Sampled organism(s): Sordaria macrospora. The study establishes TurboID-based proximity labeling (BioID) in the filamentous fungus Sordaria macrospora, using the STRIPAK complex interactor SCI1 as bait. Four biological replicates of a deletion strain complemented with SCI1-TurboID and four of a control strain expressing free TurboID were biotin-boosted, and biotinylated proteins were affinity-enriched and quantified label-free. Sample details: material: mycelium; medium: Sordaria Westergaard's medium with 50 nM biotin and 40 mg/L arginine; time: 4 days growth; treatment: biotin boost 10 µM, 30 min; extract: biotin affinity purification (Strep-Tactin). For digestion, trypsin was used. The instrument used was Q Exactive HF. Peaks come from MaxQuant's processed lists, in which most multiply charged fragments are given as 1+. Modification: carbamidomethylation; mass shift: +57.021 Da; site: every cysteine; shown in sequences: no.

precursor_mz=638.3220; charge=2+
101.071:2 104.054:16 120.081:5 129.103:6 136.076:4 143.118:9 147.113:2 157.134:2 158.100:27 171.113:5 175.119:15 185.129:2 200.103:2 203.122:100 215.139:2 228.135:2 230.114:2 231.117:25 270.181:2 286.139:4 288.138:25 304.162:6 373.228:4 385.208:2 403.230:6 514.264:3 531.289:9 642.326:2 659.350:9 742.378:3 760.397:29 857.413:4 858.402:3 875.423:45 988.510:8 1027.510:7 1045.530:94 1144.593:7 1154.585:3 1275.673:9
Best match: MVGLDTQQVER - confident, 99%
PTMs: none | Molecular formula: C52H90N16O19S | Explained intensity: 86% | Bonds covered: 10 of 10 | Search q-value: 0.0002 | Measured neutral mass: 1274.629 Da
Peak labels:
101.071: imm Q
104.054: imm M
143.118: int. GL-CO
171.113: int. GL
175.119: y1
203.122: a2
228.135: int. QV
230.114: int. TQ
231.117: b2
270.181: int. VGL
286.139: int. GLD
288.138: b3
304.162: y2
385.208: int. VGLD
403.230: y3
514.264: y4-NH3
531.289: y4
642.326: y5-NH3
659.350: y5
760.397: y6
857.413: y7-H2O
858.402: y7-NH3
875.423: y7
988.510: y8
1027.510: y9-H2O
1045.530: y9
1144.593: y10